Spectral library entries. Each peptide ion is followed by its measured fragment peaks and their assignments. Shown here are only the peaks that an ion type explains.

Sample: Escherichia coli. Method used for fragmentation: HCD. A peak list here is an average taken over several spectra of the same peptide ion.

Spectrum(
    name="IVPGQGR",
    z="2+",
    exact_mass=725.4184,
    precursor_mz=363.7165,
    peak_list=[(514.273, 100, "y5"), (257.640, 66, "y5(2+)"), (185.165, 56, "a2"), (417.220, 44, "y4"), (175.119, 18, "y1"), (213.160, 11, "b2"), (360.199, 8, "y3"), (497.247, 6, "y5-17"), (283.140, 5, "internal-PGQ"), (158.092, 5, "y1-17"), (155.081, 5, "internal-PG"), (232.140, 4, "y2"), (127.087, 3, "internal-PG-28"), (400.194, 3, "y4-17"), (249.127, 2, "y5-17(2+)"), (215.114, 2, "y2-17"), (340.162, 2, "internal-PGQG"), (343.172, 2, "y3-17"), (613.342, 1, "y6")]
)
Chance of being right: 0.99

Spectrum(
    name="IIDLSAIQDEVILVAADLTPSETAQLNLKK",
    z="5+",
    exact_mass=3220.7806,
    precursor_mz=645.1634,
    peak_list=[(1228.697, 100, "y11"), (614.852, 91, "y11(2+)"), (665.376, 35, "y12(2+)"), (613.359, 33, "b6"), (850.470, 27, "y16(2+)"), (227.177, 24, "b2"), (814.950, 22, "y15(2+)"), (779.433, 21, "y14(2+)"), (245.078, 19, "internal-DE"), (258.110, 18, "internal-AAD"), (595.348, 17, "b6-18"), (1329.743, 16, "y12"), (344.146, 15, "internal-DEV"), (900.003, 14, "y17(2+)"), (1131.642, 13, "y10"), (915.568, 13, "y8"), (1098.572, 13, "b10"), (457.231, 11, "internal-DEVI"), (726.447, 11, "b7"), (387.190, 10, "internal-DLSA"), (721.917, 10, "y13(2+)"), (401.206, 10, "internal-ADLT"), (956.541, 10, "y18(2+)"), (300.157, 8, "internal-ADL"), (1044.604, 8, "y9"), (814.519, 8, "y7")]
)
Chance of being right: 0.99

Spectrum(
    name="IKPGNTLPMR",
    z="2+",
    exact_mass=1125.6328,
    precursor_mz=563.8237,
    peak_list=[(885.461, 100, "y8"), (443.234, 43, "y8(2+)"), (86.097, 26, "imm. L/I"), (84.081, 17, "imm. K-17"), (175.119, 16, "y1"), (788.408, 15, "y7"), (507.282, 13, "y9(2+)"), (403.212, 12, "y3"), (242.186, 10, "b2"), (731.387, 7, "y6"), (127.087, 7, "internal-PG-28"), (434.722, 7, "y8-17(2+)"), (516.295, 6, "y4"), (155.081, 6, "internal-PG"), (617.345, 5, "y5"), (269.124, 5, "internal-PGN"), (434.230, 5, "y8-18(2+)"), (386.186, 3, "y3-17")]
)
Chance of being right: 0.99